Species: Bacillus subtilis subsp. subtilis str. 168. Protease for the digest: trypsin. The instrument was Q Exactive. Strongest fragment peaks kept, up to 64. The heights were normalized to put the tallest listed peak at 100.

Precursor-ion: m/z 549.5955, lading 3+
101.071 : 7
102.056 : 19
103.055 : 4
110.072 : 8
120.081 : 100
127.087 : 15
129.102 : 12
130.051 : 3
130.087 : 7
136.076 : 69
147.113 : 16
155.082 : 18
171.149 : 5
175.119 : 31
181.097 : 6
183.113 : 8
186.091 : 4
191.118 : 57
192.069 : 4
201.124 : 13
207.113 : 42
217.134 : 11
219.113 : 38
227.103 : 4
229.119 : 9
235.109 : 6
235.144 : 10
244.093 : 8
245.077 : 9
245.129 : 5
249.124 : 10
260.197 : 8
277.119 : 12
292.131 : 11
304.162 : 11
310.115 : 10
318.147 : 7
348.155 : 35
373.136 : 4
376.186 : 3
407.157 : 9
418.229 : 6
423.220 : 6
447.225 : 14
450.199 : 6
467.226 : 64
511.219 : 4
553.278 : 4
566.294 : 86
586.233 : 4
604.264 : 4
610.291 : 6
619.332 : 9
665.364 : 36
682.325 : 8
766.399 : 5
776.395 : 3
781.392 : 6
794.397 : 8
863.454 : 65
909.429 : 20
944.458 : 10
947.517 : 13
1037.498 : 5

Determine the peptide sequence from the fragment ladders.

Precursor: m/z 549.5955; charge: 3+; neutral mass: 1645.765 Da.

y ions in order from the C-terminus, measured from water plus a proton (19.018):
y1 175.119: +156.101 = R
y2 304.162: +129.043 = E
y3 467.226: +163.064 = Y
y4 566.294: +99.068 = V
y5 665.364: +99.070 = V
y6 794.397: +129.033 = E
y7 909.429: +115.032 = D
y8 1037.498: +128.069 = Q
Delta mass, final y ion to intact peptide (MH+): 609.27 = a stretch that the mass alone does not identify

Stepping through the b ions from the N-terminus, beginning from a proton (1.007):
b2 219.113: +218.106 = maybe A + F; order not shown
b3 348.155: +129.042 = E
b4 447.225: +99.070 = V
b5 610.291: +163.066 = Y

Together the steps give <218.106>EVYQDEVVYER, with each open stretch written as its mass.

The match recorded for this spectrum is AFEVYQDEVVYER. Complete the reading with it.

Gap 218.106 -> AF (218.106)
The whole peptide comes to 1645.762 Da, against 1645.765 measured.

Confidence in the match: confident
Fragment matches: 101.071 is immonium Q, 102.056 is immonium E, 120.081 is immonium F, 136.076 is immonium Y, 175.119 is y1, 191.118 is a2, 201.124 is int. EV-CO, 219.113 is b2, 229.119 is int. EV, 244.093 is int. QD, 245.077 is int. DE, 249.124 is int. FE-CO, 277.119 is int. FE, 292.131 is int. YQ, 304.162 is y2, 348.155 is b3, 373.136 is int. QDE, 376.186 is int. FEV, 407.157 is int. YQD, 447.225 is b4, 450.199 is y3-NH3, 467.226 is y3, 566.294 is y4, 610.291 is b5, 665.364 is y5, 776.395 is y6-H2O, 794.397 is y6, 909.429 is y7, 1037.498 is y8